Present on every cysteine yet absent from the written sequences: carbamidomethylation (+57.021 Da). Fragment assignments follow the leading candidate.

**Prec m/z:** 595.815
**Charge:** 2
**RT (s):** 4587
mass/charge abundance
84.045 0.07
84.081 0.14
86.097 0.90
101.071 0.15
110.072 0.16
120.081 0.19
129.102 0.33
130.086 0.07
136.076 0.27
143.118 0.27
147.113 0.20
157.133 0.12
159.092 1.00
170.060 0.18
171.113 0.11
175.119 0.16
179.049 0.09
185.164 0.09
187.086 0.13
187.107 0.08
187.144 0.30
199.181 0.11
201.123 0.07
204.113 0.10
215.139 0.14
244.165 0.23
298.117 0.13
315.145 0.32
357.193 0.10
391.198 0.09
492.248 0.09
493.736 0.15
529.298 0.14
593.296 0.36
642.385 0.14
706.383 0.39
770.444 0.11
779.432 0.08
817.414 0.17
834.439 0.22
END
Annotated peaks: 147.11 is y1 +K, 244.17 is y2 +P, 391.20 is y3 +M[+15.9949], 492.25 is y4 +T, 593.30 is y5 +T, 706.38 is y6 +I, 834.44 is y7 +Q, 171.11 is b2 +GL, 357.19 is b3 +W, 129.10 is y1-H2O, 130.09 is y1-NH3, 529.30 is y5-CH4SO, 642.39 is y6-CH4SO, 770.44 is y7-CH4SO, 817.41 is y7-NH3, 143.12 is a2, 187.14 is int. IT-CO, 215.14 is int. IT, 315.15 is int. WQ, 84.05 is immonium Q-NH3, 84.08 is immonium K-NH3, 86.10 is immonium L/I, 101.07 is immonium Q, 159.09 is immonium W
Assignment: GLWQITTM[+15.9949]PK (confidence 99%)
Mods: oxidation on M8
Molecular formula: C54H87N13O15S
Calculated mass: 1189.6165 Da
Intensity explained: 74%
Backbone bonds with an ion: 8 of 9
Measured neutral mass: 1189.615 Da

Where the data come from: Digestion enzyme: trypsin.